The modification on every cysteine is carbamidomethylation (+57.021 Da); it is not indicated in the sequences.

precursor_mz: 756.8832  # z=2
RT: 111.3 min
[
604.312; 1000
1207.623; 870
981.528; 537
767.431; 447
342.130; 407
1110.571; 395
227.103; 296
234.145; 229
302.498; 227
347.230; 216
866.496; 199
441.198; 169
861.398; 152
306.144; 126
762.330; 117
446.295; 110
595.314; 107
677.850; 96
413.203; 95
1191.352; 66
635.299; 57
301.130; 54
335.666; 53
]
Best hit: TGFPEDVYSAVLSK (0.99)
Modifications: none; Elemental formula: C69H105N15O23; Mass error: +0.7 ppm; Matched intensity: 86%; Bond coverage: 9 of 13; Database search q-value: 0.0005; Organism: Homo sapiens; Neutral mass: 1511.752 Da
Peak identities:
227.10: internal PE
234.15: y(2)
306.14: b(3)
342.13: internal PED
347.23: y(3)
441.20: internal PEDV
446.30: y(4)
595.31: y(11)-H2O(2+)
604.31: y(11)(2+)
677.85: y(12)(2+)
767.43: y(7)
866.50: y(8)
981.53: y(9)
1110.57: y(10)
1207.62: y(11)

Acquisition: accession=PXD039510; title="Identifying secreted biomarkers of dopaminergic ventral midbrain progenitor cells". organism=Homo sapiens. The protease used was trypsin. Fragmentation = HCD.